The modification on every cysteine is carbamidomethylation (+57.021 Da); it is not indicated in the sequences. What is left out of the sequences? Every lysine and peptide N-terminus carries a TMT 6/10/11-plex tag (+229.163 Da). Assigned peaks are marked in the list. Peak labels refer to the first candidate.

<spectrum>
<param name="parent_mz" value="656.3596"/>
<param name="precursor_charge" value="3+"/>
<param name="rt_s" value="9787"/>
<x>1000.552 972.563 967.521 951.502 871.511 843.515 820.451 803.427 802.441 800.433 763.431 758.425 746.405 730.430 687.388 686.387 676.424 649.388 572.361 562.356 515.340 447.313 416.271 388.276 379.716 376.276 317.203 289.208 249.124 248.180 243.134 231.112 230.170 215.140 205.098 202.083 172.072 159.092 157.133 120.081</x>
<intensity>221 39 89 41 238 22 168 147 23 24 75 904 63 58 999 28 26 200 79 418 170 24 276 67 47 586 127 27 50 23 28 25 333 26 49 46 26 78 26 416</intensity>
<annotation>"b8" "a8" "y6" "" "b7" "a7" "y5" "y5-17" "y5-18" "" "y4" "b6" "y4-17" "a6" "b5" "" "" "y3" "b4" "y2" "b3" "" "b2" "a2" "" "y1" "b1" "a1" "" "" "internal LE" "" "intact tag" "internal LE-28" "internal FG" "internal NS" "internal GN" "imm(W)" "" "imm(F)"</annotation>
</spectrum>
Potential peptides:
1. SVVGDALEFGNSWK, 99%
Mods: only the fixed ones
Chemical formula: C84[13C]8H141N19[15N]2O26
Error: +0.2 ppm
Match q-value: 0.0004
Protein match: Mucin-5B (MUC5B, Q9HC84)
Position in protein: 1043-1056
Order not shown by the fragments: none

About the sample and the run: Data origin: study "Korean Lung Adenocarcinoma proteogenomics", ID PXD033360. This sample is of Homo sapiens origin. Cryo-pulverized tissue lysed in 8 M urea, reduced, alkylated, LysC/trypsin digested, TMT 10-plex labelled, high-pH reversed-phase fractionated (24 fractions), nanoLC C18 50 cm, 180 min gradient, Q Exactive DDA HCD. The sample: material: lung tissue; clinical group: never-smoker lung adenocarcinoma without EGFR or ALK alteration; extract: tryptic peptides, high-pH reversed-phase fraction, global proteome; fraction: 5. The peptides come from proteins digested with trypsin. The peptide ions were fragmented by HCD; the mass spectrometer was Q Exactive.